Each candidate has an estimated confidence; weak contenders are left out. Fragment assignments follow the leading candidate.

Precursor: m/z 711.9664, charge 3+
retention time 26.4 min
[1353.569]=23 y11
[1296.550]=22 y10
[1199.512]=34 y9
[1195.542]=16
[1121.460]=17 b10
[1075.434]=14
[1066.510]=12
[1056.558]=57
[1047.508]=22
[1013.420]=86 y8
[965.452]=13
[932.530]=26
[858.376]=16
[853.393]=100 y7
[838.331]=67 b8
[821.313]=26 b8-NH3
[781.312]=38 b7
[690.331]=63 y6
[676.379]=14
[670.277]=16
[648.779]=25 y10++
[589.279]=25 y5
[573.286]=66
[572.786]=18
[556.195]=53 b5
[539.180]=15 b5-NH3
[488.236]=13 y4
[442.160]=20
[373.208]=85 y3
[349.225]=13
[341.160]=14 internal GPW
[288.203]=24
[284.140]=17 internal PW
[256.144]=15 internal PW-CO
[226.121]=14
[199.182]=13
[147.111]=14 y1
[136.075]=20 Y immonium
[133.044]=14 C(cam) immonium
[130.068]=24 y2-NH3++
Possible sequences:
  NPDNDPQGPWC(cam)YTTDPEK, probability 0.99
Modified residues: carbamidomethylation on C11 | Molecular formula: C91H128N24O34S | Calculated mass: 2132.8745 Da | Explained intensity: 68% | Bonds covered: 11 of 17 | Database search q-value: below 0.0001 | Source protein: Plasminogen (PLG, P00747) | Species: Homo sapiens

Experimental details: The study's record names Homo sapiens and Trypanosoma cruzi cruzi. The digest was prepared with trypsin. Acquired on TripleTOF 6600.